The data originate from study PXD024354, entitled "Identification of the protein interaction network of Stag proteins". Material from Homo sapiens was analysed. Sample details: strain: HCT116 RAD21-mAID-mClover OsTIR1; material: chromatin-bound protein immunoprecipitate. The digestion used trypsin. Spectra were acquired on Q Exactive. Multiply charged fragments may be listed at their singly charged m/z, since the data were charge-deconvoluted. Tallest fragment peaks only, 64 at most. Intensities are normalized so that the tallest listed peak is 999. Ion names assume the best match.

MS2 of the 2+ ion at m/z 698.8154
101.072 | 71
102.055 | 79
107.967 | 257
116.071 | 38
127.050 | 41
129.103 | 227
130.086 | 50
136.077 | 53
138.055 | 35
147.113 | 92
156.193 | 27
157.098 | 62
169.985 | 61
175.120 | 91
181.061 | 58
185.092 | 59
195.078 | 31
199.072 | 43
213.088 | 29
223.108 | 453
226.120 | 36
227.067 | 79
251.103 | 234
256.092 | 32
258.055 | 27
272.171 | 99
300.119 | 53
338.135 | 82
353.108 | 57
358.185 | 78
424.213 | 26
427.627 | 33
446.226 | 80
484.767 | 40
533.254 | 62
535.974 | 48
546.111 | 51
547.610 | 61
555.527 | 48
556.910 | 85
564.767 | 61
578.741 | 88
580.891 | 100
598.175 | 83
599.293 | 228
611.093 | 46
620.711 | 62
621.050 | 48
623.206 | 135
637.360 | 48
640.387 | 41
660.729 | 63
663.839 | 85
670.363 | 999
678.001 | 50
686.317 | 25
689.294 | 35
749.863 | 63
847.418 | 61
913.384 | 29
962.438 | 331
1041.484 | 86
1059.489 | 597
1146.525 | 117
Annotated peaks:
m/z 147.11: y1
m/z 446.23: y4
m/z 533.25: y5
m/z 847.42: y8
m/z 424.21: y8^2+
m/z 962.44: y9
m/z 1059.49: y10
m/z 1146.53: y11
m/z 251.10: b2
m/z 338.14: b3
m/z 129.10: y1-18
m/z 130.09: y1-17
m/z 1041.48: y10-18
m/z 564.77: y11-18^2+
m/z 223.11: a2
m/z 300.12: SPD internal
m/z 102.06: imm(E)
m/z 136.08: imm(Y)
Call: SYSPDGKESPSDK
Est. probability: 99%
Alternatives: none
Precursor error: +0.6 ppm
Bonds covered: 7 of 12
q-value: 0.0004
Source protein: Matrin-3 (MATR3, P43243)
Residues: 596-608